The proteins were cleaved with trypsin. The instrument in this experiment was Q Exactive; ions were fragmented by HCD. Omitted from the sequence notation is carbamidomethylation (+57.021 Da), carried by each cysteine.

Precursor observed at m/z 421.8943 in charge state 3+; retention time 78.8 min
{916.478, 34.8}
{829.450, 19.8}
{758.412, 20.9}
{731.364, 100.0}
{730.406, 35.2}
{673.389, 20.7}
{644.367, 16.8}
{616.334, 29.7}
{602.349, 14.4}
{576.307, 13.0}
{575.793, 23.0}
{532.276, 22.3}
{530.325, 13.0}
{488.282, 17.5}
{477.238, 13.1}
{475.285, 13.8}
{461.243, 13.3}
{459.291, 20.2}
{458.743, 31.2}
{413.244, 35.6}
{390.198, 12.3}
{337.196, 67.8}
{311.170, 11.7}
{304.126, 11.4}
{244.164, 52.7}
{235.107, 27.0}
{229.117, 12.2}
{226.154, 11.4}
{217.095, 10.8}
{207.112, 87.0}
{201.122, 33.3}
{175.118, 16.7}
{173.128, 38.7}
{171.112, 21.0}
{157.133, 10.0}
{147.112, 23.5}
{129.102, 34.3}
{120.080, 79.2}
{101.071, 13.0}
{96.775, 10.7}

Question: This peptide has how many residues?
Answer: Number of residues: 12.

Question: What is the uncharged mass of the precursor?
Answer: The value is 1262.661 Da, the product of (m/z − 1.00728) and 3.

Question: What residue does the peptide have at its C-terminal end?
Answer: Lysine (K)

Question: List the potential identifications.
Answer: ISFSANNASKPK
Assignment confidence: high, 99%
Other candidates: none

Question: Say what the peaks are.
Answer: imm(F) (120.080); y2 (244.164); a2 (173.128); y9 (916.478); y1-H2O (129.102); b2 (201.122); y9++ (458.743); y1 (147.112); y11++ (575.793); y10++ (532.276); y7 (758.412); y4 (459.291); y8 (829.450); y6 (644.367); y5 (530.325); y2-H2O (226.154)

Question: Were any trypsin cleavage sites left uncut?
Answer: Zero missed sites.